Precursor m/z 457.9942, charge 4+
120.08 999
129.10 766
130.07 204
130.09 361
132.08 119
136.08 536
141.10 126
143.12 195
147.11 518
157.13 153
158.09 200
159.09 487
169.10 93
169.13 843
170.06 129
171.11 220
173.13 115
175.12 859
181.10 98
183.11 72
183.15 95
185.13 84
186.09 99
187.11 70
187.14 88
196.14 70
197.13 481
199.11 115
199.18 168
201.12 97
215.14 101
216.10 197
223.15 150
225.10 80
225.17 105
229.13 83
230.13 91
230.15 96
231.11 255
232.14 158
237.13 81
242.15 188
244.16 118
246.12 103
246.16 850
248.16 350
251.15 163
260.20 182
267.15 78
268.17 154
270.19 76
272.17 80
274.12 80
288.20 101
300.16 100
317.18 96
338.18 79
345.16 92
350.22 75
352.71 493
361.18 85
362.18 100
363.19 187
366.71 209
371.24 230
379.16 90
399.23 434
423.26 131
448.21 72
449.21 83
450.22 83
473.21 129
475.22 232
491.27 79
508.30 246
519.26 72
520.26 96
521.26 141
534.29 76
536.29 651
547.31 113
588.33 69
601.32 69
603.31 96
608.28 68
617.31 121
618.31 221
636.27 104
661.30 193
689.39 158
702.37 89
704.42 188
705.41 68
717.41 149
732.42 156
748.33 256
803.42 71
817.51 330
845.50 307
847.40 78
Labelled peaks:
ion	m/z
y1	175.12
y2	246.16
y3	361.18
y3^2	181.10
y4	475.22
y5	661.30
y6	748.33
y7	847.40
b2	270.19
b3	399.23
b4	536.29
b5^2	317.18
b6	732.42
b6^2	366.71
b7	845.50
b7^2	423.26
y1-NH3	158.09
y2-NH3	229.13
b4-NH3	519.26
a3	371.24
a4	508.30
a6	704.42
a7	817.51
internal VLH	350.22
immonium W	159.09
Ranked matches: {"RLEHPVLHVSWNDAR": "near certain"}
Formula: C81H125N27O22 | Precursor error: -0.8 ppm | Explained intensity: 34% | Species: Homo sapiens | Precursor neutral mass: 1827.948 Da

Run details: The sample derives from Homo sapiens. Conditions of this sample: strain: primary fibroblasts; material: cell pellet; genotype: wild type; time: 0 days of labeling; growth state: confluent quiescent. The fragmentation method was HCD.